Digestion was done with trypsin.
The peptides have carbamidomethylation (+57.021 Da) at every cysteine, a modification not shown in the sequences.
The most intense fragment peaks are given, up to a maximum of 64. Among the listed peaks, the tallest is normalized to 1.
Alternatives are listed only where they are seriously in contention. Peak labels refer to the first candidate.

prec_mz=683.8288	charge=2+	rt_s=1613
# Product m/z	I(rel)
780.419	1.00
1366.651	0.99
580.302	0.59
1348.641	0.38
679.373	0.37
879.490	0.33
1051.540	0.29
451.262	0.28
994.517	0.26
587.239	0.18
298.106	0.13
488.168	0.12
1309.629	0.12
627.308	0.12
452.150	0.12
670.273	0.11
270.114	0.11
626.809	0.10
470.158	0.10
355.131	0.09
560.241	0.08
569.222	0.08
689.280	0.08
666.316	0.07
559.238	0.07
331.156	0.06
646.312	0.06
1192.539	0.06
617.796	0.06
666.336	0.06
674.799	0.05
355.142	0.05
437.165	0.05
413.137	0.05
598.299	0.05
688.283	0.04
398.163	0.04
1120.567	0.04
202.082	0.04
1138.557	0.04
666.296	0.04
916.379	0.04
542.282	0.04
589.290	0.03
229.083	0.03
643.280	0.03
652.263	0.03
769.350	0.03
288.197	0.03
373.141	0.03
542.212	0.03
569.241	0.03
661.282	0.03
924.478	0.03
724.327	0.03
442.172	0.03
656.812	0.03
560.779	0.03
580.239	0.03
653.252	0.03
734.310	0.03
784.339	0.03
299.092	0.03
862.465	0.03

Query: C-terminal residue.
R, arginine.

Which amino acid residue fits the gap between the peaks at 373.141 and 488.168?
Observed difference: 115.027. Matching residue: aspartate (D). Residue mass: 115.027.

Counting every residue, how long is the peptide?
It has 14 residues.

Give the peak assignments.
* 202.082 = internal GGS
* 288.197 = y2+
* 355.131 = b6-H2O+
* 373.141 = b6+
* 451.262 = y3+
* 470.158 = b7-H2O+
* 488.168 = b7+
* 560.779 = y10-H2O++
* 569.222 = b8-H2O+
* 580.302 = y4+
* 587.239 = b8+
* 589.290 = y11-H2O++
* 598.299 = y11++
* 617.796 = y12-H2O++
* 626.809 = y12++
* 627.308 = y12++ isotope
* 646.312 = y13-H2O++
* 670.273 = b9-H2O+
* 679.373 = y5+
* 688.283 = b9+
* 769.350 = b10-H2O+
* 780.419 = y6+
* 862.465 = y7-NH3+
* 879.490 = y7+
* 916.379 = b11+
* 994.517 = y8+
* 1051.540 = y9+
* 1120.567 = y10-H2O+
* 1138.557 = y10+
* 1192.539 = b13+
* 1309.629 = y13+
* 1366.651 = precursor+

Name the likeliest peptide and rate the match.
GGGGSGDVTVEYIR - high, 99%

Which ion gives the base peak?
m/z 780.419 is labelled y6+, which refers to the last 6 residues (TVEYIR), charge 1+.